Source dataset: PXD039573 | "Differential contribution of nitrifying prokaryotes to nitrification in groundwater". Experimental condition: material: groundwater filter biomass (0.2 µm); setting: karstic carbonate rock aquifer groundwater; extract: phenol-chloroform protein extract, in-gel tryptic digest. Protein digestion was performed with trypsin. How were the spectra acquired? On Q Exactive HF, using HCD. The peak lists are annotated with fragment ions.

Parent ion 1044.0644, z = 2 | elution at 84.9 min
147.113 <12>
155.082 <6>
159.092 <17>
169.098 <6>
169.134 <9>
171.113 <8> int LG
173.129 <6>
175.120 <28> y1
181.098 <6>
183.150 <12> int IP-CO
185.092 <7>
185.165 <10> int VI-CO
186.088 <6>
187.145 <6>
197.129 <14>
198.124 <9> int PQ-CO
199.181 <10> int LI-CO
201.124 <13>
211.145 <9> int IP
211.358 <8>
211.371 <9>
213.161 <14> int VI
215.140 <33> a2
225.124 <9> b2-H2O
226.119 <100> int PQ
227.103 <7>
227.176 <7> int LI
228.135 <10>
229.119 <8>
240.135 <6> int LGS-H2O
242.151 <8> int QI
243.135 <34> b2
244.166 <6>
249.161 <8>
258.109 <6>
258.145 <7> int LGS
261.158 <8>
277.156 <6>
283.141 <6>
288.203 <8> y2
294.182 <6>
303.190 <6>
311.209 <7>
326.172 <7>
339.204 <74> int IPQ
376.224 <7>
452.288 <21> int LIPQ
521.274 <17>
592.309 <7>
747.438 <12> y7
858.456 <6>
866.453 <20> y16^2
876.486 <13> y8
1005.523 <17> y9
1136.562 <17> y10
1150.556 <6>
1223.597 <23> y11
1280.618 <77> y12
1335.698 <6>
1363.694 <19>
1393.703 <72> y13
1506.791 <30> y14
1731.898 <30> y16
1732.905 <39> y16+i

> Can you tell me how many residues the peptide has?
The peptide is 19 residues long.

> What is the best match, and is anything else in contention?
ELIPQILGSMEETTTGVIR
Estimated confidence: 99%

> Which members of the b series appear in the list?
b2.

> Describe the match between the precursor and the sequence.
We calculate m/z 1044.0563, so the error is +7.8 ppm.

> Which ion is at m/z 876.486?
m/z 876.486 is identified as y8, representing the last 8 residues (ETTTGVIR), charge 1+.